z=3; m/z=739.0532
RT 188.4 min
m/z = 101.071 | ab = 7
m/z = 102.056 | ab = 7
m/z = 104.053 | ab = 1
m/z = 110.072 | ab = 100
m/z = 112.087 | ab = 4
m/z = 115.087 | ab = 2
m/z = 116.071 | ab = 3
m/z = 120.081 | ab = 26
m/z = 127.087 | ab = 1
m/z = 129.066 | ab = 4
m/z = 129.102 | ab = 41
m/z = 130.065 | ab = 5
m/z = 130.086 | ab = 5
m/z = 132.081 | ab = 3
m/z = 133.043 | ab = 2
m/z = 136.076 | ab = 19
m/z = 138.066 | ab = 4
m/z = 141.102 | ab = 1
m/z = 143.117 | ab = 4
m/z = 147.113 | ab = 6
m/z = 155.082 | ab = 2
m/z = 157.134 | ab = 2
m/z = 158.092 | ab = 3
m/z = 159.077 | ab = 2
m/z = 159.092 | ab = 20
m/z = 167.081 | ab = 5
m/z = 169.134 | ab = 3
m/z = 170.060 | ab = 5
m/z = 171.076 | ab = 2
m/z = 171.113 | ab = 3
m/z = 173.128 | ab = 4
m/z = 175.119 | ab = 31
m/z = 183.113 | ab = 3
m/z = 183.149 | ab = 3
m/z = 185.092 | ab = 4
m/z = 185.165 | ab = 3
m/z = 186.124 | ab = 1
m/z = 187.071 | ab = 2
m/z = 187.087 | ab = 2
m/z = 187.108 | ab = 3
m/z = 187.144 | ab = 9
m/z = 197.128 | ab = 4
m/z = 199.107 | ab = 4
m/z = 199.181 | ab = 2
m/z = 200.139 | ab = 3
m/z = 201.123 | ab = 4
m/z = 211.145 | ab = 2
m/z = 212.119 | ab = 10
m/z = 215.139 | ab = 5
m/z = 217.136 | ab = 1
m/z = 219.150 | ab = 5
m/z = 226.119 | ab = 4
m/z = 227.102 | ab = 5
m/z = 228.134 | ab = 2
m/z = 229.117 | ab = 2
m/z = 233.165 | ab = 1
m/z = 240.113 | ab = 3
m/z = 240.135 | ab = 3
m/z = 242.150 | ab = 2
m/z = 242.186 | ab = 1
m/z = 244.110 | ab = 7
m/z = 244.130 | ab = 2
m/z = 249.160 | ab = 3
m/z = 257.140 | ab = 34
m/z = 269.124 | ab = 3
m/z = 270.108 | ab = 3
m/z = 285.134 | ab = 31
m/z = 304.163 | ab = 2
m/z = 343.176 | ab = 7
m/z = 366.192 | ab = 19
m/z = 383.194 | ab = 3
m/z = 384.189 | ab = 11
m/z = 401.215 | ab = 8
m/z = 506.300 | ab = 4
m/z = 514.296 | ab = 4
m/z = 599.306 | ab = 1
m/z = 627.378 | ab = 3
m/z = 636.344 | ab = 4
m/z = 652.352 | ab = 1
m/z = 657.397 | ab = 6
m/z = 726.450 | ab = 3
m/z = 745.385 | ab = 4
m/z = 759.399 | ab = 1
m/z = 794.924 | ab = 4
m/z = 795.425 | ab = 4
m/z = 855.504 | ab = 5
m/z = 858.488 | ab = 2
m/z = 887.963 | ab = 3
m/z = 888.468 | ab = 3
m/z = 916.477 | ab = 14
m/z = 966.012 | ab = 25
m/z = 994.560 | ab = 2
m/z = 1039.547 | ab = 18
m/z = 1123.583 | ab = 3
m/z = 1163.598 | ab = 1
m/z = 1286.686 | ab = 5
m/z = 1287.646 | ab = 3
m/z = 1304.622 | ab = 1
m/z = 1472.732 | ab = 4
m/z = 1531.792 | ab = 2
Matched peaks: 175.119 (y1), 304.163 (y2), 401.215 (y3), 514.296 (y4), 627.378 (y5), 726.450 (y6), 855.504 (y7), 506.300 (y8^2), 652.352 (y10^2), 745.385 (y11^2), 794.924 (y12^2), 887.963 (y13^2), 916.477 (y14^2), 966.012 (y15^2), 1039.547 (y16^2), 285.134 (b2), 158.092 (y1-NH3), 384.189 (y3-NH3), 994.560 (y8-NH3), 1286.686 (y10-NH3), 1472.732 (y11-NH3), 366.192 (b3-H2O), 257.140 (a2), 183.149 (internal-LP-CO), 199.107 (internal-PE-CO), 201.123 (internal-EV-CO), 211.145 (internal-LP), 227.102 (internal-PE), 229.117 (internal-EV), 244.110 (internal-GW), 343.176 (internal-VGW), 102.056 (immonium E), 110.072 (immonium H), 112.087 (immonium R-NH3), 120.081 (immonium F), 136.076 (immonium Y), 159.092 (immonium W), 795.425 (y12^2 iso1), 888.468 (y13^2 iso1)
Candidate: HFVGWVWYEREVILPER
How sure: 99%
Mods: none
Error: +0.1 ppm
Matched intensity: 66%
Bonds covered: 15 of 16
From protein: Beta-glucuronidase (GUSB, P08236)
Location: 94-110
Neutral mass: 2214.138 Da

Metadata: The sample under study is from Homo sapiens. Sample conditions: material: peripheral blood mononuclear cells; treatment: untreated control; extract: cytoplasmic proteins; method: LC-MS/MS, Q Exactive. The peptides come from proteins digested with trypsin. Method used for fragmentation: HCD.